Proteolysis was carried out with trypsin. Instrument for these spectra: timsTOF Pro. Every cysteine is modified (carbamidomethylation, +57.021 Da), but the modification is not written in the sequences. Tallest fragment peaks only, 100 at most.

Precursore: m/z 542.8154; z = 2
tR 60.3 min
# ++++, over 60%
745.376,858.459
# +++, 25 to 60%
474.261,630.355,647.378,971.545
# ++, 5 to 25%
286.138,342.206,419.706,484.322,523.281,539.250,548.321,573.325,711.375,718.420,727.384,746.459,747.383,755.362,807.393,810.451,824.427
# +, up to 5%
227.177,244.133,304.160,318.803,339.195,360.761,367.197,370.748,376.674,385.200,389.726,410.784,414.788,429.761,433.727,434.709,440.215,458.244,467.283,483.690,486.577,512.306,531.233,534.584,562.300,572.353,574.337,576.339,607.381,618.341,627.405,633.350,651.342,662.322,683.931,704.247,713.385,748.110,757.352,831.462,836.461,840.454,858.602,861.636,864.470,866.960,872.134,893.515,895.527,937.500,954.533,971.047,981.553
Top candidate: LLLDGVGIER - near certain
Formula: C48H85N13O15 | Theoretical neutral mass: 1083.6288 Da | Share of listed intensity explained: 54% | Bond coverage: 7 of 9 | Observed mass: 1083.616 Da
Peak identities: 227.177 b2, 286.138 internal LDG, 304.160 y2, 474.261 y4, 512.306 b5, 573.325 y5, 630.355 y6, 727.384 y7-H2O, 745.376 y7, 840.454 y8-H2O, 858.459 y8, 954.533 y9-NH3, 971.545 y9